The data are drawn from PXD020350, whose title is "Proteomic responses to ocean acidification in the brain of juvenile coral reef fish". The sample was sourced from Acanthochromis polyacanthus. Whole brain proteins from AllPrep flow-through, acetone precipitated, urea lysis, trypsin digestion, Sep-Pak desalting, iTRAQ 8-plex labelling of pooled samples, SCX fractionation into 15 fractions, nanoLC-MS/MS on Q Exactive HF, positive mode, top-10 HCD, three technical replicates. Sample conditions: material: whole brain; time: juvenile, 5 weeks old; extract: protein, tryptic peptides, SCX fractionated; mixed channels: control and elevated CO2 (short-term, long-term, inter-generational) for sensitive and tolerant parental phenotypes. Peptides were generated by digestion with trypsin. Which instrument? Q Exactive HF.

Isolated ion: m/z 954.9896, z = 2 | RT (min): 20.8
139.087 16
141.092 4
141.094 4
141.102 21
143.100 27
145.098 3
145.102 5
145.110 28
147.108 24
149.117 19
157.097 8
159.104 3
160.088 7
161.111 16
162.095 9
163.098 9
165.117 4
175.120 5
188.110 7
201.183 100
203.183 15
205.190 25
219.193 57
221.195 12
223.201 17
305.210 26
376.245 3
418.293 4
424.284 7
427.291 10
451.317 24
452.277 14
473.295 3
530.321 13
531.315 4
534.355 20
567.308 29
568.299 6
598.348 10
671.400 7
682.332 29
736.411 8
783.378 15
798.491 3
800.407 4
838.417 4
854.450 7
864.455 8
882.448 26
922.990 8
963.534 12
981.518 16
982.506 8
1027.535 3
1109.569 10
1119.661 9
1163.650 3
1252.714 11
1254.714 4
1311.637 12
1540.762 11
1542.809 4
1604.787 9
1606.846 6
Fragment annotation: 451.317: y1 +K(+304.21) | 598.348: y2 +M(+15.99) | 800.407: y4 +SD | 1027.535: y6 +VQ | 452.277: b1 +(+304.21)-F | 567.308: b2 +D | 682.332: b3 +D | 783.378: b4 +T | 882.448: b5 +V | 981.518: b6 +V | 1109.569: b7 +Q | 1311.637: b9 +SD | 534.355: y2-CH4SO | 736.411: y4-CH4SO | 963.534: y6-CH4SO | 1163.650: y8-CH4SO | 424.284: a1 | 854.450: a5 | 922.990: parent-CH4SO^2 | 305.210: intact tag
Hits:
1. (+304.21)-FDDTVVQSDM(+15.99)K(+304.21) - 0.99
Calculated mass: 1907.9760 Da; Precursor mass error: -5.9 ppm; Cleavages seen: 9 of 10; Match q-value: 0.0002; From protein: Heat shock protein 8 (A0A3Q1G0U8); Protein positions: 78-88; Stretches of unproven order: S8-D9